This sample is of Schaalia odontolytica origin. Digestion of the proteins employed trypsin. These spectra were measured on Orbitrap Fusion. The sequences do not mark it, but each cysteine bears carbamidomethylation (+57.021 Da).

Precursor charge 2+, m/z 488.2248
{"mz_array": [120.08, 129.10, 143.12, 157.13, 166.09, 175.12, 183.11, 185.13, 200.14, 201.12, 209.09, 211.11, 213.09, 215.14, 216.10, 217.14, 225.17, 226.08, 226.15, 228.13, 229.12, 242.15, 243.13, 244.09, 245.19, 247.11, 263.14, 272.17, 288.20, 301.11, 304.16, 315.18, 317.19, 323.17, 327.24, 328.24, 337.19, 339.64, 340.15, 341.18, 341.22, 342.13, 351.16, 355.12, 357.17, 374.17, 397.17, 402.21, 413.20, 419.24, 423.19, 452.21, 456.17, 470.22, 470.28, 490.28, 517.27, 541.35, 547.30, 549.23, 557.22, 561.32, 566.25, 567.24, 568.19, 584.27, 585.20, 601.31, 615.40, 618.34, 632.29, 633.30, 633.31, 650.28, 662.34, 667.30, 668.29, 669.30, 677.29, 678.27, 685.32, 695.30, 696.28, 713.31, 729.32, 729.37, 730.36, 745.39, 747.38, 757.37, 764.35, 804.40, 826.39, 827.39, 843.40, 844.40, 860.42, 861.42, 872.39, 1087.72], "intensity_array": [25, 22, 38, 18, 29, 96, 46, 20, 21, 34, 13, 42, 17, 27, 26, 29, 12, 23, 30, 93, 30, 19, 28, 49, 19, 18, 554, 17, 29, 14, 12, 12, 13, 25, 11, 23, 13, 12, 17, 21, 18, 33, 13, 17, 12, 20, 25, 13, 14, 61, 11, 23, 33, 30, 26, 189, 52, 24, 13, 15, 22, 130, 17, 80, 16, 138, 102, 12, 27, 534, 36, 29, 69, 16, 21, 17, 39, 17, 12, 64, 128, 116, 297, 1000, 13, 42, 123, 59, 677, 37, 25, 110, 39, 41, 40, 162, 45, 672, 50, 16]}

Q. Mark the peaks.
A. [(120.08, "F immonium"), (166.09, "y1"), (226.15, "b2"), (263.14, "y2"), (323.17, "b3-H2O"), (341.18, "b3"), (342.13, "int(PDE)"), (374.17, "y3-H2O"), (397.17, "b7-NH3^2+"), (452.21, "b4-H2O"), (456.17, "int(PDEN)"), (470.22, "b4"), (566.25, "b5-H2O"), (567.24, "b5-NH3"), (584.27, "b5"), (685.32, "a6"), (695.30, "b6-H2O"), (696.28, "b6-NH3"), (713.31, "b6")]

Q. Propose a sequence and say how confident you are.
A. KPDENEPF (prob. 99%)